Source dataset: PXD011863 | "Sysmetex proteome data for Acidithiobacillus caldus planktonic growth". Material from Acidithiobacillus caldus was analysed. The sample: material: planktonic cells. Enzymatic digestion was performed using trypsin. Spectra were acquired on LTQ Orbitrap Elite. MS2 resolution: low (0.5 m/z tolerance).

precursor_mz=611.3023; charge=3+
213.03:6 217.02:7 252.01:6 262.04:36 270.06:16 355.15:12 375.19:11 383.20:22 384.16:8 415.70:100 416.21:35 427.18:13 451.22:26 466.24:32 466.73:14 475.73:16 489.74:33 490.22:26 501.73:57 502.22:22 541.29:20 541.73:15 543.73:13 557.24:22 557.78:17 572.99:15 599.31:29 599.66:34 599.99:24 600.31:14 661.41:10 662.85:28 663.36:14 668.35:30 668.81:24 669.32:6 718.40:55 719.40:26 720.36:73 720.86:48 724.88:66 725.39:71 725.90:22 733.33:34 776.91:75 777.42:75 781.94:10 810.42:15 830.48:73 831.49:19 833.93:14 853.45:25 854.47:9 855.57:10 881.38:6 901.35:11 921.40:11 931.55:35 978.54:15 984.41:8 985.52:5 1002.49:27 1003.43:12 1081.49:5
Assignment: FNIDENPATPPQYGIR - 0.90
Molecular formula: C82H122N22O26; Calculated monoisotopic mass: 1830.8901 Da; Explained intensity: 33%; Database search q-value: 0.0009; Protein match: Thioredoxin (BAE27_12765, A0A1E7YK87); Protein positions: 59-74; Observed mass: 1830.885 Da; Stretches of unproven order: F1-N2, E5-A8, P10-R16
Ion assignments: b2 (262.04) | b3 (375.19) | y7(2+) or b7(2+) (415.70) | b8(2+) (451.22) | y8(2+) (466.24) | b4 (490.22) | y9(2+) or b9(2+) (501.73) | b10-18(2+) or y10-18(2+) (541.29) | b12(2+) or y12-18(2+) (662.85) | b6 or y6 (733.33) | y7 (830.48) | y7 isotope (831.49) | y15-18(2+) (833.93) | b8 (901.35) | y8 (931.55) | b9-18 (984.41) | y9 or b9 (1002.49)